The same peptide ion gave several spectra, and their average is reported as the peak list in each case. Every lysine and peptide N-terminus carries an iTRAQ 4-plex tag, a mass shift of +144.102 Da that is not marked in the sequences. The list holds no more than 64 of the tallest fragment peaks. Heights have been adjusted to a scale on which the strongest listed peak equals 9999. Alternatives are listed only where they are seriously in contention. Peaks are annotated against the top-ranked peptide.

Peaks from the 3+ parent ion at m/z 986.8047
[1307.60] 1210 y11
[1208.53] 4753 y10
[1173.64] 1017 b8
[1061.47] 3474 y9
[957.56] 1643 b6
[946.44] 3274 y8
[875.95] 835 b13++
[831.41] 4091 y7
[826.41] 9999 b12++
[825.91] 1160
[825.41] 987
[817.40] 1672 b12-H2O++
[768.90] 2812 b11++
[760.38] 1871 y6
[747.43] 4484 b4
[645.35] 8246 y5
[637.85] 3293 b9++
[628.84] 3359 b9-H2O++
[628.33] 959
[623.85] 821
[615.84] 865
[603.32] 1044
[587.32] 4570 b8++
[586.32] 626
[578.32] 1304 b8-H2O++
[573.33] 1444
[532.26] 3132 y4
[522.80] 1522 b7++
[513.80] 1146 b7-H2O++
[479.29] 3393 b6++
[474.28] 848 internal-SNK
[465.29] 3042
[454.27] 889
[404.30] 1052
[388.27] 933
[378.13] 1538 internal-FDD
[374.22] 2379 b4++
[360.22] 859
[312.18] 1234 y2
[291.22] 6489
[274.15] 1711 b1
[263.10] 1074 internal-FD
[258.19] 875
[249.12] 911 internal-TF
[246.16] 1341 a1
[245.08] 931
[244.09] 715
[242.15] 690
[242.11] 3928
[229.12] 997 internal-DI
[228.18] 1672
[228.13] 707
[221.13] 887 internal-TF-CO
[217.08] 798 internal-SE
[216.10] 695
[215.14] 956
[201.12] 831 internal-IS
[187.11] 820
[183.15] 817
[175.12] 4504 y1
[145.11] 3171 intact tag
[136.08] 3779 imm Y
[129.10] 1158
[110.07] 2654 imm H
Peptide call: ESNKPISETFDDVFDDADIGYHR, 99%
PTMs: only the fixed ones
Backbone bonds with an ion: 17 of 22

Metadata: Organism: Plasmodium falciparum. Fragmentation = HCD.